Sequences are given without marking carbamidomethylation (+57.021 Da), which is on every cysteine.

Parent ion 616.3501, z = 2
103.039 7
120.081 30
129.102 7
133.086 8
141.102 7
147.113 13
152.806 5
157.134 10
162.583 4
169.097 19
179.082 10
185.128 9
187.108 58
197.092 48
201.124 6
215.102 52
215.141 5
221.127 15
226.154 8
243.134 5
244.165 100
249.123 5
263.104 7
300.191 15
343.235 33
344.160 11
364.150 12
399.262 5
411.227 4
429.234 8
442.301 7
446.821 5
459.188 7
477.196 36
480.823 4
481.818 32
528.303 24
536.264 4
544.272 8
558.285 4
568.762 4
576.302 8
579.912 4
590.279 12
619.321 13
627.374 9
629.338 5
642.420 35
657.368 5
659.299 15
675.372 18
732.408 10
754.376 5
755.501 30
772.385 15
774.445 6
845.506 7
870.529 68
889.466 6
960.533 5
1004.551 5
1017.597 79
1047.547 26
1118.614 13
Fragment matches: 147.113 -> y1 +K | 244.165 -> y2 +P | 343.235 -> y3 +V | 442.301 -> y4 +V | 642.420 -> y6 +SL | 755.501 -> y7 +I | 870.529 -> y8 +D | 1017.597 -> y9 +F | 215.102 -> b2 +(+42.01)-AT | 477.196 -> b4 +FD | 590.279 -> b5 +I | 889.466 -> b8 +SLV | 129.102 -> y1-H2O | 226.154 -> y2-H2O | 197.092 -> b2-H2O | 344.160 -> b3-H2O | 459.188 -> b4-H2O | 659.299 -> b6-H2O | 772.385 -> b7-H2O | 187.108 -> a2 | 201.124 -> IS internal | 221.127 -> TF-CO internal | 249.123 -> TF internal | 263.104 -> FD internal | 300.191 -> SLV internal | 364.150 -> TFD internal | 399.262 -> SLVV internal | 429.234 -> DISL internal | 120.081 -> Imm-F
First choice: (+42.01)-ATFDISLVVPK
How sure: almost certain, 99%
Could also be: none
PTMs: acetylation on the N-terminus
Mass error: -0.3 ppm
Cleavages seen: 8 of 10
Stretches of unproven order: A1-T2, S6-L7

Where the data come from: Species: Homo sapiens. Proteolytic enzyme: trypsin. How were the ions fragmented? By HCD.